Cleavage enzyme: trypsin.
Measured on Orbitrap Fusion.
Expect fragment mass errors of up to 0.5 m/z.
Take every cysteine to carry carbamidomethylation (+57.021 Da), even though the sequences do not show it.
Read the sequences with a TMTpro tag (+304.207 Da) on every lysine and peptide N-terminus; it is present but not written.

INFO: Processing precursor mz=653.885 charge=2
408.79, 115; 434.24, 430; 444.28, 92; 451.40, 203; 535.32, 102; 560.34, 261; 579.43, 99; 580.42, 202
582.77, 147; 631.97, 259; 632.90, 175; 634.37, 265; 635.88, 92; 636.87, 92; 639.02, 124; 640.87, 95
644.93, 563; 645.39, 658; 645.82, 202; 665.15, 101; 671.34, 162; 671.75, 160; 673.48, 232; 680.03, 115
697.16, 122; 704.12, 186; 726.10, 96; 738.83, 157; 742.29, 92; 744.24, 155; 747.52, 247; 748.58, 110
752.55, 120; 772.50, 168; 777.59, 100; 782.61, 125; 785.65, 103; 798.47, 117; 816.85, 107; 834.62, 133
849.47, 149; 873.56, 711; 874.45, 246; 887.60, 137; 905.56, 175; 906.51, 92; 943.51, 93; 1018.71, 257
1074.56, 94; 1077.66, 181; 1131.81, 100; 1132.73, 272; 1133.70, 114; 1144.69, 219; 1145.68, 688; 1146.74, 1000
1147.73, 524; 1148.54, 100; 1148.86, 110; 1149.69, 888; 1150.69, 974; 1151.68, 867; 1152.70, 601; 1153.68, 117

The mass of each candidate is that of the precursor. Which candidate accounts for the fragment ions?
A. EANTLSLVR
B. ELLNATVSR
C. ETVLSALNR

Pick C, ETVLSALNR. Series b and y, matched ions: 3 for A, 3 for B and 12 for C.

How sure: confident
Fragment annotation: 434.24 -> b1, 535.32 -> b2, 560.34 -> y5, 634.37 -> b3, 644.93 -> precursor-H2O^2, 673.48 -> y6, 747.52 -> b4, 748.58 -> b4 iso1, 772.50 -> y7, 834.62 -> b5, 873.56 -> y8, 874.45 -> y8 iso1, 887.60 -> b6-H2O, 905.56 -> b6, 906.51 -> b6 iso1, 1018.71 -> b7, 1132.73 -> b8, 1133.70 -> b8 iso1